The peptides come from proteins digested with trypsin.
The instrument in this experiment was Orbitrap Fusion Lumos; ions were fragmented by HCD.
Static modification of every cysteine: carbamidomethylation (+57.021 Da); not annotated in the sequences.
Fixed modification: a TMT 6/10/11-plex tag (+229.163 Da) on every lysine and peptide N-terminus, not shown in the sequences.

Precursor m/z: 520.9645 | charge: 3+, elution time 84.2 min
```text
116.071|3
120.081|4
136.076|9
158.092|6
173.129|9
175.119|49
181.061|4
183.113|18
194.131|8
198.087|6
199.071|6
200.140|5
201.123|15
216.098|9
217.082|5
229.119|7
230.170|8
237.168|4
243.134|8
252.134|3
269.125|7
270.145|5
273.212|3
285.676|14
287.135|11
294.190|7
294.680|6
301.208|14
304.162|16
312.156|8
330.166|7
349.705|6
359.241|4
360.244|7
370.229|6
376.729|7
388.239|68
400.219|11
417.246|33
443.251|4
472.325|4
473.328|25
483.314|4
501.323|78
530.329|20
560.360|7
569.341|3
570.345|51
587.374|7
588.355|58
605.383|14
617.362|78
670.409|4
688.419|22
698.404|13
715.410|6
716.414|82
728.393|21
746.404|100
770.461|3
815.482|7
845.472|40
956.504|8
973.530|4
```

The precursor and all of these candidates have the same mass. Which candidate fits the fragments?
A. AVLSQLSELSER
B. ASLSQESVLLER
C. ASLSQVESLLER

Which one? C, ASLSQVESLLER. How many b and y ions match? 3 for A, 11 for B and 14 for C.

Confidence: 99%
Peak identities: {"158.092": "y1-NH3", "173.129": "internal SL-CO", "175.119": "y1", "183.113": "internal SL-H2O", "198.087": "internal SQ-H2O", "199.071": "internal ES-H2O", "201.123": "internal SL", "216.098": "internal SQ", "217.082": "internal ES", "229.119": "internal VE", "230.170": "intact tag", "243.134": "internal LE", "273.212": "a1", "287.135": "y2-NH3", "301.208": "b1", "304.162": "y2", "312.156": "internal ESL-H2O", "330.166": "internal ESL", "360.244": "a2", "370.229": "b2-H2O", "388.239": "b2", "400.219": "y3-NH3", "417.246": "y3", "443.251": "internal ESLL", "473.328": "a3", "483.314": "b3-H2O", "501.323": "b3", "530.329": "y4", "560.360": "a4", "570.345": "b4-H2O", "588.355": "b4", "617.362": "y5", "688.419": "a5", "698.404": "b5-H2O", "716.414": "b5", "728.393": "y6-H2O", "746.404": "y6", "815.482": "b6", "845.472": "y7", "956.504": "y8-NH3", "973.530": "y8"}